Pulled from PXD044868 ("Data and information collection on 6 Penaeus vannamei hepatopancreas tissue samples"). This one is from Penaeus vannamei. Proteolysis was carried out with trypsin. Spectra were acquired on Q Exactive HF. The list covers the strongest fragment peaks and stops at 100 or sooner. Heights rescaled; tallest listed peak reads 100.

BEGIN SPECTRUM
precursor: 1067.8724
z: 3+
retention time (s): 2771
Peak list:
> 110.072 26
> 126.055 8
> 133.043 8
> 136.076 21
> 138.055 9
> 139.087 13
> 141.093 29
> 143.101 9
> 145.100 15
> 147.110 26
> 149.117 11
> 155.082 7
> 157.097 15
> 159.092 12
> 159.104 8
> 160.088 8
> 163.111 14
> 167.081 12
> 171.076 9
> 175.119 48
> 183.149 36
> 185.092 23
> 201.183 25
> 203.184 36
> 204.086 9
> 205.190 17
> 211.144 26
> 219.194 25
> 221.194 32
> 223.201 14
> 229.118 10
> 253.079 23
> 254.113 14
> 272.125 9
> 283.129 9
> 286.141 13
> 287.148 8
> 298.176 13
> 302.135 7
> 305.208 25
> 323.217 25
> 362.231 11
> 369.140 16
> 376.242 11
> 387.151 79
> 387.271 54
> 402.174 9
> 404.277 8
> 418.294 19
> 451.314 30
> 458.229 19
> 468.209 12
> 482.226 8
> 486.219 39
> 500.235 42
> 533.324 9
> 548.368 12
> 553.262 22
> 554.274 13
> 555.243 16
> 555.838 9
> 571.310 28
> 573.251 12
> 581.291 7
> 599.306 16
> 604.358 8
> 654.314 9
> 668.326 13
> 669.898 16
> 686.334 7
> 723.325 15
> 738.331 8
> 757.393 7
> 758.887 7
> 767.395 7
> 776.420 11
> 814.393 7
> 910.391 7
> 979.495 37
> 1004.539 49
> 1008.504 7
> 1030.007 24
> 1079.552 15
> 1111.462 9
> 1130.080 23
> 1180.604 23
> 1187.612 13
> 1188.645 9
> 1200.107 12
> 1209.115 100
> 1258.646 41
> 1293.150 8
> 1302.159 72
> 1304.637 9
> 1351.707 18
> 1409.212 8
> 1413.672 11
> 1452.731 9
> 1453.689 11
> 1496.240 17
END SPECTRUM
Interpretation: LPSSDVSVGTTVTPTGWGRPSDSASGISDVLR
Est. probability: 0.99
Mods: none
Molecular formula: C136H221N39O50
Calculated monoisotopic mass: 3200.5949 Da
Precursor error: +0.1 ppm
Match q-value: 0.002
Order taken from the database: L1-P2, P14-W17, G18-D22, S23-D29, V30-L31
Assignments:
ion	m/z
int(VG)	157.097
W immonium	159.092
int(PS-18)	167.081
y1	175.119
a2	183.149
int(PS)	185.092
b2	211.144
int(PSS-18)	254.113
int(PSS)	272.125
b3	298.176
int(SDV)	302.135
int(PSSD)	387.151
y3	387.271
b5-18	482.226
int(PSSDV)	486.219
b5	500.235
y5-18	571.310
int(PSSDVS)	573.251
b6-18	581.291
b6	599.306
b7-18	668.326
b7	686.334
y15^2	758.887
b8-18	767.395
y19^2	979.495
y10	1004.539
y20^2	1030.007
y21^2	1079.552
y22^2	1130.080
y23^2	1180.604
y24-18^2	1200.107
y24^2	1209.115
y25^2	1258.646
y26-18^2	1293.150
y26^2	1302.159
y27^2	1351.707
y28^2	1409.212
y29^2	1452.731
y30^2	1496.240